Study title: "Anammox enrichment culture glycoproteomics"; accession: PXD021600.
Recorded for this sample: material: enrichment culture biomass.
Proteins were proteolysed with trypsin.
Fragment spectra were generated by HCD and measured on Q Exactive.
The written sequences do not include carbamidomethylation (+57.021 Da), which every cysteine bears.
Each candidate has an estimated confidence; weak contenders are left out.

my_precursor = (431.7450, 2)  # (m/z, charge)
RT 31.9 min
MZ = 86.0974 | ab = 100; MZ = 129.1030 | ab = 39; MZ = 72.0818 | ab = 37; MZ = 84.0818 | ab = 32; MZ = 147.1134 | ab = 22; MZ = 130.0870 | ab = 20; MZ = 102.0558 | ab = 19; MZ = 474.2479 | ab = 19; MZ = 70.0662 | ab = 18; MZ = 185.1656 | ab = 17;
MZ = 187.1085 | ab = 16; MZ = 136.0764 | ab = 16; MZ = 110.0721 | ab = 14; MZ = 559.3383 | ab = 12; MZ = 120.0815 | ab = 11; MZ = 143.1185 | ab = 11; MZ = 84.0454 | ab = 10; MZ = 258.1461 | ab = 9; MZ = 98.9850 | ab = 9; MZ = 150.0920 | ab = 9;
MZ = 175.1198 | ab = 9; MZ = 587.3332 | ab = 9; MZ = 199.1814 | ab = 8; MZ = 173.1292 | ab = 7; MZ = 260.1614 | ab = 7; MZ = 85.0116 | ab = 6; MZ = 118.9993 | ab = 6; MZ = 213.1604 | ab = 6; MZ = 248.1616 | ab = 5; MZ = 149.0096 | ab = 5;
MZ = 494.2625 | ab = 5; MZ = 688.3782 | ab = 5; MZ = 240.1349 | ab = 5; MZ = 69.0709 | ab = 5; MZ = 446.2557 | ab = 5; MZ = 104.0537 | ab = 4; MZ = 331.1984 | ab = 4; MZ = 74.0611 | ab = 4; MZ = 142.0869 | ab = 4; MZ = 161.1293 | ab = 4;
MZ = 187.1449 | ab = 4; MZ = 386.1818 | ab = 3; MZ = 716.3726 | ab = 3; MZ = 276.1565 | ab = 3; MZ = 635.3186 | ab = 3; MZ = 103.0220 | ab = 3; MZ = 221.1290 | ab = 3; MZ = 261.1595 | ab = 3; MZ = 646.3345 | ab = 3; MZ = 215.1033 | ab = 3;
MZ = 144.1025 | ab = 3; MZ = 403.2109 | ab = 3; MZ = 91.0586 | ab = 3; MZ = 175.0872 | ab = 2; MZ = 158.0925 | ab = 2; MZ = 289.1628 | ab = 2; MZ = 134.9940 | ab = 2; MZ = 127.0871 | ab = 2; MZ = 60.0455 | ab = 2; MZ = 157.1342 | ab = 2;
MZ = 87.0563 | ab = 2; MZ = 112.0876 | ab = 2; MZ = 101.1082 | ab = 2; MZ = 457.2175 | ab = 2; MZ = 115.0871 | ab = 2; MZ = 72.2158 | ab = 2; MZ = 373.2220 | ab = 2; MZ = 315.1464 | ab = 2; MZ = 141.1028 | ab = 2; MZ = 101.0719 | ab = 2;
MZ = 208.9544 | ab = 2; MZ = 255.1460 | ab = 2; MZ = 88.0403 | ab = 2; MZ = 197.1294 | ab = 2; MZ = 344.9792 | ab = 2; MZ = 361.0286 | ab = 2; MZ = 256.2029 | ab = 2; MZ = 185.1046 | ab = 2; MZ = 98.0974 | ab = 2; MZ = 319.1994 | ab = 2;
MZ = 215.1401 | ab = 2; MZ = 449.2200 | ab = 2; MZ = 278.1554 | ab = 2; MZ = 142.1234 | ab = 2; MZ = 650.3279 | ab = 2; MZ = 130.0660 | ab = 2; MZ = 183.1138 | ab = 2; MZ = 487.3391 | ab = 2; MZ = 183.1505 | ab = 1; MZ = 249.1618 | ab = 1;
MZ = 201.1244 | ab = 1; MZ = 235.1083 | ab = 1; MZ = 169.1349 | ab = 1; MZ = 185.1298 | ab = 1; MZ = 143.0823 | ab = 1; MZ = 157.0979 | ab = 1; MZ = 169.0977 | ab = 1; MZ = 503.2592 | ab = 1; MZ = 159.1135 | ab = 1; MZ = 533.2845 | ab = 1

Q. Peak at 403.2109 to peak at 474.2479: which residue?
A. The difference is 71.0370, which corresponds to alanine (A), residue mass 71.0371.

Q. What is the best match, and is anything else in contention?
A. (+27.99)-RFAAIEK (85%) / another sequence or form (15%)

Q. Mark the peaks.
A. 84.0454 (immonium E-H2O); 84.0818 (immonium K-NH3); 86.0974 (immonium L/I); 101.1082 (immonium K); 102.0558 (immonium E); 112.0876 (immonium R-NH3); 120.0815 (immonium F); 129.1030 (y1-H2O); 130.0870 (y1-NH3); 147.1134 (y1); 185.1046 (b1); 258.1461 (y2-H2O); 276.1565 (y2); 315.1464 (b2-NH3); 386.1818 (b3-NH3); 403.2109 (b3); 446.2557 (a4); 457.2175 (b4-NH3); 474.2479 (b4); 559.3383 (a5); 587.3332 (b5); 688.3782 (a6); 716.3726 (b6)

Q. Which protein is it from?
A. Hydroxylamine oxidoreductase (hao, Q1PX48, Kuenenia stuttgartiensis), residues 475 to 481 (other genes whose proteins hold it: 1).